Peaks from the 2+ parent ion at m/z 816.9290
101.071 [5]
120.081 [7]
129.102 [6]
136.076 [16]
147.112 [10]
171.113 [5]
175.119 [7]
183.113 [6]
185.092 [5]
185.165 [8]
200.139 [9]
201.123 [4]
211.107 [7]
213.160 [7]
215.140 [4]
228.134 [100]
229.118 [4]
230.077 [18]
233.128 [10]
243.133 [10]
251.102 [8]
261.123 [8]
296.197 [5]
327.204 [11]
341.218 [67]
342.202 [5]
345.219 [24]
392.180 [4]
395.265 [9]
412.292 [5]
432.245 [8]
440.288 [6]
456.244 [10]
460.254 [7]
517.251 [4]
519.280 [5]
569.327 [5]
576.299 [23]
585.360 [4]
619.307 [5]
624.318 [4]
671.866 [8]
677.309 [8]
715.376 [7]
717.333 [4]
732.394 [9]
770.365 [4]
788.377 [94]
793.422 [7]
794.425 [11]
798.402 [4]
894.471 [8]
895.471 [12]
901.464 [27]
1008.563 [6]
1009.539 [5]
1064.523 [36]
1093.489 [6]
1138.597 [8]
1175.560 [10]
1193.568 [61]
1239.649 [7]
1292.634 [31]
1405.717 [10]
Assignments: 147.112 = y1 +K, 432.245 = y4 +SPT, 519.280 = y5 +S, 576.299 = y6 +G, 788.377 = y8 +PN[Deamidated], 901.464 = y9 +L, 1064.523 = y10 +Y, 1193.568 = y11 +E, 1292.634 = y12 +V, 1405.717 = y13 +L, 228.134 = b2 +IN, 341.218 = b3 +L, 440.288 = b4 +V, 569.327 = b5 +E, 732.394 = b6 +Y, 129.102 = y1-H2O, 327.204 = y3-H2O, 770.365 = y8-H2O, 1175.560 = y11-H2O, 211.107 = b2-NH3, 200.139 = a2, 412.292 = a4, 185.092 = internal-SP, 185.165 = internal-LV-CO, 201.123 = internal-VE-CO, 213.160 = internal-LV, 229.118 = internal-VE, 342.202 = internal-LVE, 392.180 = internal-VEY, 456.244 = internal-NLVE, 136.076 = imm(Y)
Proposed peptide: INLVEYLPN[Deamidated]GSSPTK 98%
Molecular formula: C73H117N17O25 | Calculated monoisotopic mass: 1631.8407 Da | Precursor mass error: +1.7 ppm | Matched intensity: 71% | Source protein: AB hydrolase-1 domain-containing protein (AXG93_3988s1140, A0A176VLS5) | Taxon: Marchantia polymorpha | Observed mass: 1631.843 Da | Residues whose order the peaks leave open: I1-N2, P8-N9, S12-T14

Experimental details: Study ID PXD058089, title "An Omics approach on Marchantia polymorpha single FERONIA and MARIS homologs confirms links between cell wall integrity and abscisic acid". The biological material was derived from Marchantia polymorpha. Digestion enzyme: trypsin. These are HCD spectra acquired on Q Exactive Plus.